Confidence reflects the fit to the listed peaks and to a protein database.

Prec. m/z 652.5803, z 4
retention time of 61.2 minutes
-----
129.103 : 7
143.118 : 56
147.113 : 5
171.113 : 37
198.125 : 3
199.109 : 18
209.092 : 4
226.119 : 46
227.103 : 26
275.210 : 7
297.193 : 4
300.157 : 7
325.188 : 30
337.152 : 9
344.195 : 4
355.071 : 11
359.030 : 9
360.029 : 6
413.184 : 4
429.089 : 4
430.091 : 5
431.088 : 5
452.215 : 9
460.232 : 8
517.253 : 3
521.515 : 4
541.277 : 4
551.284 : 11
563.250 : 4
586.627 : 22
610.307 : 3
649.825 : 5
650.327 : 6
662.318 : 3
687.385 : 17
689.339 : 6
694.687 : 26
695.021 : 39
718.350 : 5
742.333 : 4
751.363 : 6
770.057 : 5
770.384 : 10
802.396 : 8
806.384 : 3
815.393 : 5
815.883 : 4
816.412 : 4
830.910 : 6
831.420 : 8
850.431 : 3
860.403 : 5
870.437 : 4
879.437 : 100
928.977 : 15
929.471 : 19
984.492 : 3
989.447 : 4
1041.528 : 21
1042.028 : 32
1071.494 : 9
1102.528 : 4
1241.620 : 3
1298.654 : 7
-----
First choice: GLEPEPQVPGPAHGPAQEEPWEKK
Conf.: high, 99%
Other contenders: n/a
Error: +6.0 ppm | Intensity explained: 84% | Bond coverage: 14 of 23 | Measured neutral mass: 2606.292 Da | Residues whose order the peaks leave open: G1-L2, P4-E5, P6-Q7, P11-A12, P15-E19, P20-W21
Peak annotations:
ion	m/z
y_16(2+)	879.437
a_2	143.118
internal PQ	226.119
y_19(3+) isotope	695.021
b_2	171.113
y_19(2+) isotope	1042.028
internal PQV	325.188
y_19(3+)	694.687
internal EP	227.103
y_16(3+)	586.627
y_19(2+)	1041.528
b_9-H2O	929.471
internal EP-CO	199.109
y_5	687.385
y_17(2+)	928.977
internal PEPQV	551.284
internal PEPQ	452.215
y_14(2+)	802.396
internal PGPAH	460.232
y_2	275.210
b_3	300.157
y_11	1298.654
y_1-H2O	129.103
y_15(2+)	830.910
b_7	751.363
y_11(2+) isotope	650.327
y_21(3+)	770.057
y_12(2+)	718.350
y_1	147.113
y_11(2+)	649.825
internal EP-H2O	209.092
y_5(2+)	344.195
y_16-H2O(2+)	870.437
internal PWEK	541.277
internal EPW	413.184
b_21(2+)	1102.528
internal PQ-CO	198.125
y_18-NH3(2+)	984.492
internal PGPAHG	517.253
y_10	1241.620
b_8	850.431

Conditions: The sample under study is from Homo sapiens. The protease used was trypsin. The spectra were recorded with HCD fragmentation.